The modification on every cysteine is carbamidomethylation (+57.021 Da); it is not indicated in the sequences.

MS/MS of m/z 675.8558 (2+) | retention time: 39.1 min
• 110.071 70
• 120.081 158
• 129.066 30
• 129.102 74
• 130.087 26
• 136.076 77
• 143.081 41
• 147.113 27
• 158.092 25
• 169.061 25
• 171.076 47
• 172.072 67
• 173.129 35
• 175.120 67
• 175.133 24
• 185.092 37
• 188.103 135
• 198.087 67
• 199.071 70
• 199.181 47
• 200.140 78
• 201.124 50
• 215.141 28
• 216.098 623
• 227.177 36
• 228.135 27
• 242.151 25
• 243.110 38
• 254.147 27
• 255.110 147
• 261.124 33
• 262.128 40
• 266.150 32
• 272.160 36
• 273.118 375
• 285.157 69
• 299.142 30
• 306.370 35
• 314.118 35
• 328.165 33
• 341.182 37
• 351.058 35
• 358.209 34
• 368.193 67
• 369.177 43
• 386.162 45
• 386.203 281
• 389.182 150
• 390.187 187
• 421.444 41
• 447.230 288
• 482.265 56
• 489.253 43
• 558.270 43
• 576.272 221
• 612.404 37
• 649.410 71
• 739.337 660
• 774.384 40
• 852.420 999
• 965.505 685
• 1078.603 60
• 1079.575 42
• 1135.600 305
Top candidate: NTGLILYEGQSR, almost certain
Molecular formula: C58H95N17O20; Monoisotopic mass: 1349.6939 Da; Intensity explained: 73%; Bond coverage: 8 of 11; Protein: FRAS1-related extracellular matrix protein 2 (FREM2, Q5SZK8); Position in protein: 444-455; Taxon: Homo sapiens; Neutral mass: 1349.697 Da
Explained peaks: 175.12 y1 | 447.23 y4 | 576.27 y5 | 739.34 y6 | 852.42 y7 | 965.51 y8 | 1135.60 y10 | 216.10 b2 | 273.12 b3 | 386.20 b4 | 158.09 y1-NH3 | 558.27 y5-H2O | 198.09 b2-H2O | 199.07 b2-NH3 | 255.11 b3-H2O | 368.19 b4-H2O | 369.18 b4-NH3 | 482.27 b5-NH3 | 188.10 a2 | 358.21 a4 | 199.18 int LI-CO | 227.18 int LI | 254.15 int TGL-H2O | 272.16 int TGL | 136.08 Y immonium

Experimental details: This one is from Homo sapiens. Peptides were produced with trypsin as the protease. Fragmentation was carried out by HCD.